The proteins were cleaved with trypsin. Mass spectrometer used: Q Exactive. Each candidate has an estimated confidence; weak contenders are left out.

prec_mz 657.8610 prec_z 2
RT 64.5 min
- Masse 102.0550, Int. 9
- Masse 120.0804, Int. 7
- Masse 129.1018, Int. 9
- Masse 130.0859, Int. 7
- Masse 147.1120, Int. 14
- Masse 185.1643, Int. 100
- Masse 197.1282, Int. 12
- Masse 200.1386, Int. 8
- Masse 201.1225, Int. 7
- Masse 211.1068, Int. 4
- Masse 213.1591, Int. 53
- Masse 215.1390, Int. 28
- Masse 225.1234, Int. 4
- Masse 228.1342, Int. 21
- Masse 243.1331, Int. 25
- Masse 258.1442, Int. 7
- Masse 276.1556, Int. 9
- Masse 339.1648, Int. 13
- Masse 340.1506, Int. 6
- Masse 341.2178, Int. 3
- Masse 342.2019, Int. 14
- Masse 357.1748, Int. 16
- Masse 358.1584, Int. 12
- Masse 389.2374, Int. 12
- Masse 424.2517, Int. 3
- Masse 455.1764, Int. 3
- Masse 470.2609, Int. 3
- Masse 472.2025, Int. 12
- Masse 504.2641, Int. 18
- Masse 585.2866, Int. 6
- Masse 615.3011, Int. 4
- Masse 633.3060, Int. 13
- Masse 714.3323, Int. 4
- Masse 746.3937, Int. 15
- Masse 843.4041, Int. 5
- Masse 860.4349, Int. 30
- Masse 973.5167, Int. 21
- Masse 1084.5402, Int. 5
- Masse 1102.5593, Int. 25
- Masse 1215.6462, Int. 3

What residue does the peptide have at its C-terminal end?
Lysine [K].

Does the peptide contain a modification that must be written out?
No, none.

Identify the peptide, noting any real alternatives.
VLEINLEDLEK (very high)

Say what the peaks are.
102.0550 -> imm(E); 129.1018 -> y1-H2O; 130.0859 -> y1-NH3; 147.1120 -> y1; 185.1643 -> a2; 200.1386 -> internal IN-CO; 213.1591 -> b2; 215.1390 -> internal LE-CO; 225.1234 -> internal LE-H2O; 228.1342 -> internal IN; 243.1331 -> internal LE; 258.1442 -> y2-H2O; 276.1556 -> y2; 339.1648 -> internal EIN-H2O; 340.1506 -> internal LED-H2O; 341.2178 -> internal INL; 342.2019 -> b3; 357.1748 -> internal EIN; 358.1584 -> internal LED; 389.2374 -> y3; 470.2609 -> internal LEIN; 472.2025 -> internal NLED; 504.2641 -> y4; 615.3011 -> y5-H2O; 633.3060 -> y5; 746.3937 -> y6; 843.4041 -> y7-NH3; 860.4349 -> y7; 973.5167 -> y8; 1084.5402 -> y9-H2O; 1102.5593 -> y9; 1215.6462 -> y10

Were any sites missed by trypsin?
Zero.

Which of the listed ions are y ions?
y1, y2, y3, y4, y5, y6, y7, y8, y9 and y10.

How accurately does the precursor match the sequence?
Computed m/z 657.8612, giving -0.3 ppm error.